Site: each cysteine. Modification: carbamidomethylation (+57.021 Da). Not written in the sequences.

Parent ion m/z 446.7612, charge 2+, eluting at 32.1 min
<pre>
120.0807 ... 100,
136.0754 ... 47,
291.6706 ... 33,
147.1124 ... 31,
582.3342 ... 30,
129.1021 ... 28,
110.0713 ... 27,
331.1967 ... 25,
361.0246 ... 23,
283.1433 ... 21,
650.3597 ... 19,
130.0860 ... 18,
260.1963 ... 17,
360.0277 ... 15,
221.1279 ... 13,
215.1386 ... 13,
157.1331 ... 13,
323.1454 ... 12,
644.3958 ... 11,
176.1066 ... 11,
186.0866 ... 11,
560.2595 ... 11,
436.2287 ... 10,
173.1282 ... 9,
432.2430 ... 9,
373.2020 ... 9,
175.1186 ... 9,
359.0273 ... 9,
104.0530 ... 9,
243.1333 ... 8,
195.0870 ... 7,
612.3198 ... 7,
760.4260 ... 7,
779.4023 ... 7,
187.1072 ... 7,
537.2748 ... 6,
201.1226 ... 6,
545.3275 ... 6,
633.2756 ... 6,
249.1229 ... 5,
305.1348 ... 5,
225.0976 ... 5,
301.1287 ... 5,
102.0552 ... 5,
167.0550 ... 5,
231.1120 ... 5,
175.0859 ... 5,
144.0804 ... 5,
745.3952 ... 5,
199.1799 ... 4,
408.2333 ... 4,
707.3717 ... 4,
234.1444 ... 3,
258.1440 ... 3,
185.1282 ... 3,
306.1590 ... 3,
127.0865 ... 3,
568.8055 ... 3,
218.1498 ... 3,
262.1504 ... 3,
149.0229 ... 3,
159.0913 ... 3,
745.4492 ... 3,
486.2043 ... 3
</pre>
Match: FTVITPSK (confidence 0.99)
Modifications: none; Elemental formula: C42H69N9O12; Monoisotopic mass: 891.5066 Da; Precursor mass error: +1.4 ppm; Explained intensity: 34%; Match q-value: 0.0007
Ion assignments: 147.1124 y1, 234.1444 y2, 331.1967 y3, 432.2430 y4, 545.3275 y5, 644.3958 y6, 745.4492 y7, 249.1229 b2, 129.1021 y1-H2O, 130.0860 y1-NH3, 231.1120 b2-H2O, 221.1279 a2, 120.0807 immonium F

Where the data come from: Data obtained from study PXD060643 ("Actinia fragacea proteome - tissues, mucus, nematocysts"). Origin (species): Actinia fragacea. Sample details: material: nematocysts; extract: SDT buffer protein extract, trypsin digest. The protease here was trypsin. Measured on Q Exactive HF.